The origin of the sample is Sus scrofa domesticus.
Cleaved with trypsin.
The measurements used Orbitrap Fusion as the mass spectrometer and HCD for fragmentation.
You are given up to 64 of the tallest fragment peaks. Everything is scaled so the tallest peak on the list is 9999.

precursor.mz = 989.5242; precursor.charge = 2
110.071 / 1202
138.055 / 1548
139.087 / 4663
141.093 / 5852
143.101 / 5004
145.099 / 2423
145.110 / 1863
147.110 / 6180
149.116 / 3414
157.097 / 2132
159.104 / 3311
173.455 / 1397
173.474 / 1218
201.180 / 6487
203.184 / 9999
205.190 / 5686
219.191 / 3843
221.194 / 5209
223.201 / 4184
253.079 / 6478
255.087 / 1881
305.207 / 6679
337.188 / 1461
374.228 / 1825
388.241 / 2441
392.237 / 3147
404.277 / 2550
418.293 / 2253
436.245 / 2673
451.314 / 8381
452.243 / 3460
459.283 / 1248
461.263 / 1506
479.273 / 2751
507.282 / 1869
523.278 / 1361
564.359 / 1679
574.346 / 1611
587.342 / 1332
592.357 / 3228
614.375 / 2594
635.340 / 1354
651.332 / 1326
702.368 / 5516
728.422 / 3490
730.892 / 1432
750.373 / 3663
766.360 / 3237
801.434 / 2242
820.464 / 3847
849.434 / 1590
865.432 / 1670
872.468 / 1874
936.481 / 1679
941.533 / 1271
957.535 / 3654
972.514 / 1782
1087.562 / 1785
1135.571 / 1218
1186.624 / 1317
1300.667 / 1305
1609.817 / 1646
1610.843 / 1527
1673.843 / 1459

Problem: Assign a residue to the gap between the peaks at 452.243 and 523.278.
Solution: The difference is 71.035, which corresponds to alanine (A), residue mass 71.037.

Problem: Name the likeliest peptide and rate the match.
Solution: [+304.2054]-M[+15.9949]AQDVATNVNYK[+304.2054]
Assignment confidence: secure, 99%

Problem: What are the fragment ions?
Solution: 451.31 (y1), 305.21 (tag ion), 702.37 (b4-CH4SO), 728.42 (y3), 452.24 (b1), 766.36 (b4), 614.38 (y2), 801.43 (b5-CH4SO), 872.47 (b6-CH4SO), 1087.56 (b8-CH4SO), 936.48 (b6), 865.43 (b5), 523.28 (b2), 587.34 (b3-CH4SO), 651.33 (b3), 1186.62 (b9-CH4SO), 1300.67 (b10-CH4SO), 941.53 (y5), 459.28 (b2-CH4SO)

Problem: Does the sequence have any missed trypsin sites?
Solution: None were missed.

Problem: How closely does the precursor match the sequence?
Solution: A theoretical m/z of 989.5298 puts the error at -5.7 ppm.

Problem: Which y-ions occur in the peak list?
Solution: y1, y2, y3 and y5.